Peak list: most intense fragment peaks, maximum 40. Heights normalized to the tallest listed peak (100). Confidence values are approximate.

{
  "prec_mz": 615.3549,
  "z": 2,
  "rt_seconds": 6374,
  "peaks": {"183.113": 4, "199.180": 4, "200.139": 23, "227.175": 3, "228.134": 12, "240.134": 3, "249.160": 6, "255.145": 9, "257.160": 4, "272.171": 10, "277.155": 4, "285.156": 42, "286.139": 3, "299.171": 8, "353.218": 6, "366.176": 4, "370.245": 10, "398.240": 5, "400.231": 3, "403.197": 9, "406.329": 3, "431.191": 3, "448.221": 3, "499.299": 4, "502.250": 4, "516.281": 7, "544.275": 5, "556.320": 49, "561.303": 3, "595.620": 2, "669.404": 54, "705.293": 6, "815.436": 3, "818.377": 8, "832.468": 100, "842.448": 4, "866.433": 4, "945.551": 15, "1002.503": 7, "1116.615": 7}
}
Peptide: LGNIYIGVQPR
Estimated probability: 0.99
Chemical formula: C56H92N16O15
Mass error: +2.0 ppm
Explained intensity: 80%
Bonds covered: 8 of 10
From protein: magnesium chelatase (bchH-3, H2VFJ9)
Species: Chlorobaculum tepidum
Order not shown by the fragments: G2-N3, P10-R11
Fragment assignments: 200.139 -> int. NI-CO, 228.134 -> int. NI, 249.160 -> int. IY-CO, 255.145 -> y2-NH3, 257.160 -> a3, 272.171 -> y2, 277.155 -> int. IY, 285.156 -> b3, 370.245 -> a4, 398.240 -> b4, 400.231 -> y3, 448.221 -> int. GNIY, 499.299 -> y4, 544.275 -> b5-NH3, 556.320 -> y5, 561.303 -> b5, 669.404 -> y6, 815.436 -> y7-NH3, 832.468 -> y7, 945.551 -> y8, 1116.615 -> y10

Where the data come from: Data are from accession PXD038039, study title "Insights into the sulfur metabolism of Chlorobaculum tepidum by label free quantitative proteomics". In terms of species, the sample is from Chlorobaculum tepidum TLS. The sample: material: whole cell lysate; time: 40 hours post incubation. The protease used was trypsin. How were the ions fragmented? By HCD.